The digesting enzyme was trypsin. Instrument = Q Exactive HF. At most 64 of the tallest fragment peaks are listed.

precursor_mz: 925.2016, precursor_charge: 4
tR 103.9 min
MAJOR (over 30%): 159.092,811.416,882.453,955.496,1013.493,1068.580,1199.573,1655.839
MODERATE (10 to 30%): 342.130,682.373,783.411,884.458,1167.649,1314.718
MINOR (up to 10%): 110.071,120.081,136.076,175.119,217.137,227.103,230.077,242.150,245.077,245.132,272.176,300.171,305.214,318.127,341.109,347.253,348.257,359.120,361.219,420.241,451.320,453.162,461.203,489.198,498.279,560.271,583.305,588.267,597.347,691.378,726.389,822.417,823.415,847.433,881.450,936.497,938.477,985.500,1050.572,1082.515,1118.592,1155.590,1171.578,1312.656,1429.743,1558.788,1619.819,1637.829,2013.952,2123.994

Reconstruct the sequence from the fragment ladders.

Neutral precursor mass: 3696.777 Da, from m/z 925.2016 at charge 4+.

Beginning at water plus a proton (19.018), read the y ions from the C-terminus:
y1 175.119: +156.101 = R
y3 361.219: +186.100 = a gap that may be S + V (this step gives no order)
y4 498.279: +137.060 = H
y5 597.347: +99.068 = V
y6 726.389: +129.042 = E
y7 783.411: +57.022 = G
y8 884.458: +101.047 = T
y9 955.496: +71.038 = A
y10 1068.580: +113.084 = L/I
y11 1167.649: +99.069 = V
y12 1314.718: +147.069 = F
y13 1429.743: +115.025 = D
y14 1558.788: +129.045 = E
y15 1655.839: +97.051 = P
y ion 2013.952: +358.113 = a gap, not read here
What is left from the last y ion to MH+: 1683.83 = a gap, not read here

Series: b; read from: N-terminus; start: a proton (1.007):
b1 420.241: +419.234 = D with the terminal +304.21
b2 583.305: +163.064 = Y
b3 682.373: +99.068 = V
b4 811.416: +129.043 = E
b5 882.453: +71.037 = A
b6 1013.493: +131.040 = M
b7 1199.573: +186.080 = W
b8 1312.656: +113.083 = L/I

Across the two ladders, b 1312.656 to the complement of y 2013.952: 372.18 = a gap, not read here

The steps fix (tmtpro)-DYVEAMWL[372.18][358.113]PEDFVLATGEVH[186.100]R, where a mass stands for residues that they leave open. Each L may be isoleucine.

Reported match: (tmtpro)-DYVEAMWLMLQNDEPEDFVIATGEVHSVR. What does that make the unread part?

372.18 = MLQ (calculated 372.183)
358.113 = NDE (calculated 358.112)
186.100 = SV (calculated 186.100)
The peptide's calculated mass is 3696.776 Da.

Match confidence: very strong
Identified fragments: imm H = 110.071, imm F = 120.081, imm Y = 136.076, imm W = 159.092, y1 = 175.119, internal LM-28 = 217.137, internal EP = 227.103, internal ND = 230.077, internal LQ = 242.150, internal DE = 245.077, internal LM = 245.132, internal WL-28 = 272.176, internal WL = 300.171, intact tag = 305.214, internal MW = 318.127, internal NDE-18 = 341.109, internal DEP = 342.130, internal NDE = 359.120, y3 = 361.219, b1 = 420.241, internal PEDF = 489.198, y4 = 498.279, b2 = 583.305, internal PEDFV = 588.267, y5 = 597.347, b3 = 682.373, y6 = 726.389, y7 = 783.411, b4 = 811.416, b5 = 882.453, y8 = 884.458, y9-17 = 938.477, y9 = 955.496, a6 = 985.500, b6 = 1013.493, y10-18 = 1050.572, y10 = 1068.580, y11 = 1167.649, a7 = 1171.578, b7 = 1199.573, b8 = 1312.656, y12 = 1314.718, y13 = 1429.743, y14 = 1558.788, y15-18 = 1637.829, y15 = 1655.839, y18 = 2013.952, y19-18 = 2123.994